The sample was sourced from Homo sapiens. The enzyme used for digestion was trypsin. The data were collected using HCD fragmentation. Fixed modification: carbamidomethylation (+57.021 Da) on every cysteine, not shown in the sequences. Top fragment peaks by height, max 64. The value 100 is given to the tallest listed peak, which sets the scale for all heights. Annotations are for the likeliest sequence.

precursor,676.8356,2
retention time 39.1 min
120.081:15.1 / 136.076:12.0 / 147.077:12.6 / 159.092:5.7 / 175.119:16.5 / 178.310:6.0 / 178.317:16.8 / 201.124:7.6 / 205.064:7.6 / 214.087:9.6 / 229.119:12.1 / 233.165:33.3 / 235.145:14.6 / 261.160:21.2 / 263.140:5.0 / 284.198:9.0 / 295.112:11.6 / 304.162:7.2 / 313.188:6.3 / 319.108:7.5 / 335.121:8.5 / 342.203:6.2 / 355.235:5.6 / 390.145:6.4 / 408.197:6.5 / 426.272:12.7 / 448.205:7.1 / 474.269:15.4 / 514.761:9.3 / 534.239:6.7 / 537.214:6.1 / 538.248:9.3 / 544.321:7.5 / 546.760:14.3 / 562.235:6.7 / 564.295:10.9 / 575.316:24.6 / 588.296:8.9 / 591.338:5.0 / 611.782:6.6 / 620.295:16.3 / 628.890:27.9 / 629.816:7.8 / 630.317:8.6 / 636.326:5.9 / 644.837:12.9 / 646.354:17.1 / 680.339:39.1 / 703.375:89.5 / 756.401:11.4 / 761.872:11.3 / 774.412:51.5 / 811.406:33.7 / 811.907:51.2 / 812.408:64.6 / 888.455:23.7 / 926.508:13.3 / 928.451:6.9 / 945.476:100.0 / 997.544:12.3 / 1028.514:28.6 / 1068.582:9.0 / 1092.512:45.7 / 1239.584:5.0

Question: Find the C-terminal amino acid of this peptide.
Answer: R, that is, arginine.

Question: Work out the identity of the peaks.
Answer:
175.119  y1 +R
304.162  y2 +E
474.269  y4 +GL
575.316  y5 +T
646.354  y6 +A
703.375  y7 +G
774.412  y8 +A
888.455  y9 +N
945.476  y10 +G
1092.512  y11 +M[+15.9949]
546.760  y11++
1239.584  y12 +F
620.295  y12++
261.160  b2 +IF
408.197  b3 +M[+15.9949]
756.401  y8-H2O
928.451  y10-NH3
1028.514  y11-CH4SO
514.761  y11-CH4SO++
538.248  y11-NH3++
588.296  y12-CH4SO++
611.782  y12-NH3++
562.235  b5-NH3
233.165  a2
644.837  parent-CH4SO++
205.064  M[+15.9949]G internal
295.112  FM[+15.9949] internal
319.108  M[+15.9949]GN internal
390.145  M[+15.9949]GNA internal
120.081  immonium F

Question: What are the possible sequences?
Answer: IFM[+15.9949]GNAGATGLER (almost certain)

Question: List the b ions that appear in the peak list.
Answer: b2 and b3.